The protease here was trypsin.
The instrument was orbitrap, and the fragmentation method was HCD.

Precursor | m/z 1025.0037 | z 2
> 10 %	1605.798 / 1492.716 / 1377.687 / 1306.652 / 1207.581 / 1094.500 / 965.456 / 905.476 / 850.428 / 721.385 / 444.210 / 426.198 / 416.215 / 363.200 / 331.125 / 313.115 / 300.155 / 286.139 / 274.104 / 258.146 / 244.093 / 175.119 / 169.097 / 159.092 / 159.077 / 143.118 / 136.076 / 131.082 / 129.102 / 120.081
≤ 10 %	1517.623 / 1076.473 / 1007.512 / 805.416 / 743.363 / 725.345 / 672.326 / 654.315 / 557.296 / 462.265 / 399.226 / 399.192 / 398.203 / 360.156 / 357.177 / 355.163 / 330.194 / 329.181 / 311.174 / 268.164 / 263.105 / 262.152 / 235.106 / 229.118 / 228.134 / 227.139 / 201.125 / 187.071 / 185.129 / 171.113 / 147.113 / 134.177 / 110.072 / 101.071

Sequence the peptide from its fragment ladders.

In neutral form, the 2+ precursor at m/z 1025.0037 has a mass of 2047.993 Da.

y ions: C-terminus first, starting mass water plus a proton (19.018):
y1 175.119: +156.101 = R
y2 262.152: +87.033 = S
y3 363.200: +101.048 = T
y4 462.265: +99.065 = V
y 721.385: +259.120 = a mass that would fit C + R, or K + M
y 850.428: +129.043 = E
y 965.456: +115.028 = D
y 1094.500: +129.044 = E
y 1207.581: +113.081 = L/I
y 1306.652: +99.071 = V
y 1377.687: +71.035 = A
y 1492.716: +115.029 = D
y 1605.798: +113.082 = L/I
Gap between the last y ion and the whole peptide (MH+): 443.20 = a stretch that the mass alone does not identify

We read the b series from the N-terminus, starting from a proton (1.007):
b2 159.077: +158.070 = a mass that would fit A + S, or G + T
b3 274.104: +115.027 = D
b4 331.125: +57.021 = G
b5 444.210: +113.085 = L/I
b6 557.296: +113.086 = L/I
b7 672.326: +115.030 = D
b8 743.363: +71.037 = A

What the steps support is <gap 158.070>DGLLDAVLEDE<gap 259.120>VTSR; they leave the rest open. I and L are not distinguished.

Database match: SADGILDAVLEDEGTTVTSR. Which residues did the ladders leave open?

158.070: SA, 158.069 by calculation
259.120: GTT, 259.117 by calculation
Total: 2047.991 Da calculated, 2047.993 Da from the precursor.

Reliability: confident
What each peak is: 131.082 a2 | 143.118 int(GI-28) | 159.077 b2 | 171.113 int(GI) | 175.119 y1 | 187.071 int(AD) | 201.125 int(TV) | 229.118 int(LD) | 244.093 int(ADG) | 262.152 y2 | 274.104 b3 | 286.139 int(DGI) | 300.155 int(LDA) | 313.115 b4-18 | 331.125 b4 | 357.177 int(ADGI) | 363.200 y3 | 399.226 int(DGIL) | 416.215 a5 | 426.198 b5-18 | 444.210 b5 | 462.265 y4 | 557.296 b6 | 654.315 b7-18 | 672.326 b7 | 721.385 y7 | 725.345 b8-18 | 743.363 b8 | 850.428 y8 | 965.456 y9 | 1094.500 y10 | 1207.581 y11 | 1306.652 y12 | 1377.687 y13 | 1492.716 y14 | 1605.798 y15